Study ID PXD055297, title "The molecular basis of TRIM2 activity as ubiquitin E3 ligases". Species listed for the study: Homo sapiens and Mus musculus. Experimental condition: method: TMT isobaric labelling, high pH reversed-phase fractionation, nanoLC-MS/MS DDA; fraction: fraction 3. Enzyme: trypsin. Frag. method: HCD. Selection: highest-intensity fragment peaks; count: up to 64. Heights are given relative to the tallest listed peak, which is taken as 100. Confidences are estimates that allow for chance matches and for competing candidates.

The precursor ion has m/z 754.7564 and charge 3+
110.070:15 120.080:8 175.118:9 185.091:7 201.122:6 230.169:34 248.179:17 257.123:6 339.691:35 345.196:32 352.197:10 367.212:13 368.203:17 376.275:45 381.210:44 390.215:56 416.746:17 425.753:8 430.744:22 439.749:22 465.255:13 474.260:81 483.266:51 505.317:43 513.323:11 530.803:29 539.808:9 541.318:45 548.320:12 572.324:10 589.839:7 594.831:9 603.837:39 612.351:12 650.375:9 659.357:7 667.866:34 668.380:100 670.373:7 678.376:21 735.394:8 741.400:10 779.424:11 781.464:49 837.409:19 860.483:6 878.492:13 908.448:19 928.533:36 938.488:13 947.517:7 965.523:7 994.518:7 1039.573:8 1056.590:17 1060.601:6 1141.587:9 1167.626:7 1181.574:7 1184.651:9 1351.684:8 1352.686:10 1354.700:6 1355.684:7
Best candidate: (+229.16)-DPVHTVSLQQFIYEK(+229.16), almost certain, 99%
Formula: C99[13C]8H166N22[15N]2O29
Calculated monoisotopic mass: 2261.2462 Da
Cleavages seen: 13 of 14
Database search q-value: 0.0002
Neutral mass: 2261.247 Da
Matched peaks: 110.070 immonium H, 120.080 immonium F, 201.122 internal TV, 230.169 cleaved tag, 257.123 internal QQ, 339.691 b4++, 345.196 b1, 376.275 y1, 381.210 b5-H2O++, 390.215 b5++, 430.744 b6-H2O++, 439.749 b6++, 474.260 b7-H2O++, 483.266 b7++, 505.317 y2, 513.323 a3, 530.803 b8-H2O++, 539.808 b8++, 541.318 b3, 594.831 b9-H2O++, 603.837 b9++, 650.375 y3-H2O, 659.357 b10-NH3++, 667.866 b10++, 668.380 y3, 678.376 b4, 741.400 b11++, 779.424 b5, 781.464 y4, 860.483 b6-H2O, 878.492 b6, 928.533 y5, 947.517 b7-H2O, 965.523 b7, 1039.573 y6-NH3, 1056.590 y6, 1060.601 b8-H2O, 1167.626 y7-NH3, 1184.651 y7